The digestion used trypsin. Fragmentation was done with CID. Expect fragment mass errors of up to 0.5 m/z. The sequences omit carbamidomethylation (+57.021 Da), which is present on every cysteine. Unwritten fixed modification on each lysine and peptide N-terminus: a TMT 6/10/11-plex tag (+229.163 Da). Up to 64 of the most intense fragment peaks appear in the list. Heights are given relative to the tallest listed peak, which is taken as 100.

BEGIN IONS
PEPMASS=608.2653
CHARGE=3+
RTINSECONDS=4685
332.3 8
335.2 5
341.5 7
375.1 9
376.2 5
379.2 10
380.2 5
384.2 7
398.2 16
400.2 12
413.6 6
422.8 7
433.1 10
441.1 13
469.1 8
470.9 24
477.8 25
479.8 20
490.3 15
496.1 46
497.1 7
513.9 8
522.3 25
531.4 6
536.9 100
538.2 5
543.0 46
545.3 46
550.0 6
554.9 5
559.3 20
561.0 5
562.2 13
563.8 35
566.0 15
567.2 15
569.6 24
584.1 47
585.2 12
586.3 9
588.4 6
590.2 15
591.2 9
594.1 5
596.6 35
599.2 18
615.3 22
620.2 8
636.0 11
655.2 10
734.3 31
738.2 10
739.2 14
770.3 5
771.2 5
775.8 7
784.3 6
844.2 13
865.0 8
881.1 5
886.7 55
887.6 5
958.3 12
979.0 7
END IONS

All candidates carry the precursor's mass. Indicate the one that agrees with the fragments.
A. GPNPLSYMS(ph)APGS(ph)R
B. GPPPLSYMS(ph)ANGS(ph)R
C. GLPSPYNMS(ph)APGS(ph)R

C; GLPSPYNMS(ph)APGS(ph)R. Matched ions (b and y): 7 for A, 5 for B and 12 for C.

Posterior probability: 99%
Peak identities: [(496.1, "y4"), (734.3, "y6"), (433.1, "y7(2+)"), (490.3, "y8(2+)"), (400.2, "b2"), (584.1, "b4"), (844.2, "b6"), (958.3, "b7"), (479.8, "b7(2+)"), (545.3, "b8(2+)"), (398.2, "y4-H3PO4"), (636.0, "y6-H3PO4"), (384.2, "y7-H3PO4(2+)"), (441.1, "y8-H3PO4(2+)"), (470.9, "b7-H2O(2+)"), (775.8, "b13-H3PO4(2+)"), (469.1, "y5-H3PO4 or a3"), (585.2, "b4 isotope")]